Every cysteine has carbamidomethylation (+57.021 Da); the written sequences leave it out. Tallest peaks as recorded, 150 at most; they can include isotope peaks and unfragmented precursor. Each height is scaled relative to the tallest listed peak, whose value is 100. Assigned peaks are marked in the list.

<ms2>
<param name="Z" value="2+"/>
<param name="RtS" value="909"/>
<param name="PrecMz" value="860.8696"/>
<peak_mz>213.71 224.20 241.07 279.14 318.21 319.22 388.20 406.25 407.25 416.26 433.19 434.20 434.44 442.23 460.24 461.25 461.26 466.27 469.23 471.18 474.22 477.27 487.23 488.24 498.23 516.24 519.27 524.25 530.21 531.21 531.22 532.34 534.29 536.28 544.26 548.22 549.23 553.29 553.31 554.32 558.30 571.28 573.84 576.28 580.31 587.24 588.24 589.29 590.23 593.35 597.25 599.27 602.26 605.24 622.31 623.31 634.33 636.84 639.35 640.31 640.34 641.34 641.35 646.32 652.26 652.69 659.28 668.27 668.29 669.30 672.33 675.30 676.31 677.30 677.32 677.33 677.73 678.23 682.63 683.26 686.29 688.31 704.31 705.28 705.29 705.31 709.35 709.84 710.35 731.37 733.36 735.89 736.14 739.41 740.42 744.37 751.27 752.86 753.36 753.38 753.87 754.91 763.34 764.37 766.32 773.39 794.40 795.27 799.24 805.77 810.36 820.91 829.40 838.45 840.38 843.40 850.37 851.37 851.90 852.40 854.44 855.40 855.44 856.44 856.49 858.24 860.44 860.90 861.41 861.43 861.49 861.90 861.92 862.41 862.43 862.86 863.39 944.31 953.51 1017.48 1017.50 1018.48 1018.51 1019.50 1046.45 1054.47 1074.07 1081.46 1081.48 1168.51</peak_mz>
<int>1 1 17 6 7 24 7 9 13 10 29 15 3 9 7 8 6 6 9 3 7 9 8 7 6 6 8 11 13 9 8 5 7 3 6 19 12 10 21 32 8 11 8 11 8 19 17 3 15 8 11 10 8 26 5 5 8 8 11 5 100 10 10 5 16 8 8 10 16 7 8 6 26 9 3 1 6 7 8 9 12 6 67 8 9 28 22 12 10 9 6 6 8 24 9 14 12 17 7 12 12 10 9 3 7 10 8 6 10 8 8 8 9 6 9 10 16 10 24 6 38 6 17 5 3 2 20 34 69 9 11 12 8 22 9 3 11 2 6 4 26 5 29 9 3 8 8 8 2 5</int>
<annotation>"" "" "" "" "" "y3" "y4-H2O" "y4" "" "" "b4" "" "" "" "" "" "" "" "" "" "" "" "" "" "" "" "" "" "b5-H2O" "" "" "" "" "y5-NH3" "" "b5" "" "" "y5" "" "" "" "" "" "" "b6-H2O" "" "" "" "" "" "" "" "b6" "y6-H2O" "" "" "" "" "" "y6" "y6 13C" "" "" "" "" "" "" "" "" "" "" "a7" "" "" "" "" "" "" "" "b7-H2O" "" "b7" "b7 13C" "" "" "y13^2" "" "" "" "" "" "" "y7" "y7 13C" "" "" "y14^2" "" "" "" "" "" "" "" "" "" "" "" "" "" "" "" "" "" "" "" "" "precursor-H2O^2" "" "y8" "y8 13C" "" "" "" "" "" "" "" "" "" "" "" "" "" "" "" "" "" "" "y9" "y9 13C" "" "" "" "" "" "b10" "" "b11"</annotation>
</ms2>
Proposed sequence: DTSEDGVYDVSFSSGR (prob. 99%)
Mods: none
Explained intensity: 33%
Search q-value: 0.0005
From protein: Dipeptidyl aminopeptidase B (DAP2, P18962)
Protein positions: 479-494
Species: Saccharomyces cerevisiae
Cleavage: one end was not made by the enzyme
Order not shown by the fragments: D1-T2, S14-R16

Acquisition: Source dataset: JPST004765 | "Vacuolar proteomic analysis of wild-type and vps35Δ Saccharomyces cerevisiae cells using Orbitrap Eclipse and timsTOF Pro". Sample species: Saccharomyces cerevisiae. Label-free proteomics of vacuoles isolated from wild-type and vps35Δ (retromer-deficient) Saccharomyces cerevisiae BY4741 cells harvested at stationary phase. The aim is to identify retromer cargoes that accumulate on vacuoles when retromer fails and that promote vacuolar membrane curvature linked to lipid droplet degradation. Experimental condition: strain: BY4741; material: isolated vacuoles; genotype: vps35 deletion; time: stationary phase. The sample was digested using trypsin. Expect fragment mass errors of up to 0.5 m/z.